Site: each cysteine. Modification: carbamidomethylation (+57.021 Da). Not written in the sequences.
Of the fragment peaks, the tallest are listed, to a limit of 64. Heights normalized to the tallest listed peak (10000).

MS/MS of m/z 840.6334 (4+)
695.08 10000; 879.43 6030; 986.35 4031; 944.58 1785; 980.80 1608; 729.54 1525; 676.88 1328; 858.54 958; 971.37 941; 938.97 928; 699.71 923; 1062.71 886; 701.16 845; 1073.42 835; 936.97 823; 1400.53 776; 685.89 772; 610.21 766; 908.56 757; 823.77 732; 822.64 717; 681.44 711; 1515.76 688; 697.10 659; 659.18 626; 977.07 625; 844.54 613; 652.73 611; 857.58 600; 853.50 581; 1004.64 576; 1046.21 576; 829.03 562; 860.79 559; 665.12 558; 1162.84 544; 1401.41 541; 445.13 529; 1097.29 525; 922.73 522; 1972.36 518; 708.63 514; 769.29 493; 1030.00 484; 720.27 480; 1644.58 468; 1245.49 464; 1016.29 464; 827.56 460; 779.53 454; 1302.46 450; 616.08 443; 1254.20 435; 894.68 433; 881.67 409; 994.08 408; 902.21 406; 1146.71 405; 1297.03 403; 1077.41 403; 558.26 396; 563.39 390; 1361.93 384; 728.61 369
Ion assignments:
659.18: y7
857.58: y9 +TP
944.58: y10 +S
1073.42: y11 +E
695.08: y14^2+ +PM[Oxidation]A
858.54: y17^2+ +LDV
980.80: y19^2+ +DE
1030.00: y20^2+ +V
971.37: b10
1400.53: b13 +SY[Phospho]V
701.16: b13^2+
879.43: b16^2+ +DEL
936.97: b17^2+ +D
986.35: b18^2+ +V
1302.46: b24^2+
610.21: b7-18
1401.41: b13 isotope
ID: AVAESAVDVESY[Phospho]VDELDVPM[Oxidation]AESTPLAAAGEK (80%); AVAES[Phospho]AVDVESYVDELDVPM[Oxidation]AESTPLAAAGEK (5%); something unlisted (15%)
The peaks do not settle the modification site.
Measured neutral mass: 3358.504 Da

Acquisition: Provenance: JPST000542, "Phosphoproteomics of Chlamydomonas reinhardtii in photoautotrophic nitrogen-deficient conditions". Phosphopeptide-enriched digests of Chlamydomonas cells analysed by LC-MS/MS on an LTQ Orbitrap. The sample: organism: Chlamydomonas reinhardtii; material: cells; genotype: tar1-1 mutant; medium: photoautotrophic, nitrogen-deficient, air with 5% CO2. The sample was digested using trypsin. Measurements were performed with LTQ Orbitrap as the instrument. Expect fragment mass errors of up to 0.5 m/z.